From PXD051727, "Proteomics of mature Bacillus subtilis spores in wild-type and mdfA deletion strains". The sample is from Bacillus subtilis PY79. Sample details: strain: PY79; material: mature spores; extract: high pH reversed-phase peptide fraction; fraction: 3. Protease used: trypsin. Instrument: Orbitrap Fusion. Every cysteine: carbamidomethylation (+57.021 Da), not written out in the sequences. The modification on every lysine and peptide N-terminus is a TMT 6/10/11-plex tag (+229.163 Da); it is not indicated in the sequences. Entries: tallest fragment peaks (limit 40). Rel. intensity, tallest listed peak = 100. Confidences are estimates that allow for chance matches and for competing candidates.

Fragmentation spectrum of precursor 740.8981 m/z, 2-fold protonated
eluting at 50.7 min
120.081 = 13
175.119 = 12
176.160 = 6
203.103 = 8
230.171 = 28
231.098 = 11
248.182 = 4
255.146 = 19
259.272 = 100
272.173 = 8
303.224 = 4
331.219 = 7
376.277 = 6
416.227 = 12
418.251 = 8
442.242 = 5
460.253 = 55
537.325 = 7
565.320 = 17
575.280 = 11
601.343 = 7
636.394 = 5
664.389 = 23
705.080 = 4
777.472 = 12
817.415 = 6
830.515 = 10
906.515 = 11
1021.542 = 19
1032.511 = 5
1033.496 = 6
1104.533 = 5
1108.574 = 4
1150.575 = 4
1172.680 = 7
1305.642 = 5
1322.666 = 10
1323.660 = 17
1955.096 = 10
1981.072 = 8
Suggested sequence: TSFVLEN[Deamidated]STPR (secure, 99%)
Chemical formula: C62[13C]4H106N15[15N]O22
Calculated mass: 1479.7772 Da
Error: +3.0 ppm
Bond coverage: 10 of 10
Taxon: Bacillus subtilis
Measured neutral mass: 1479.782 Da
Matched peaks: 120.081: F immonium, 175.119: y1, 230.171: intact tag, 255.146: y2-NH3, 272.173: y2, 303.224: a1, 331.219: b1, 418.251: b2, 442.242: y4-H2O, 460.253: y4, 537.325: a3, 565.320: b3, 575.280: y5, 636.394: a4, 664.389: b4, 777.472: b5, 817.415: y7, 906.515: b6, 1021.542: b7, 1108.574: b8, 1150.575: y10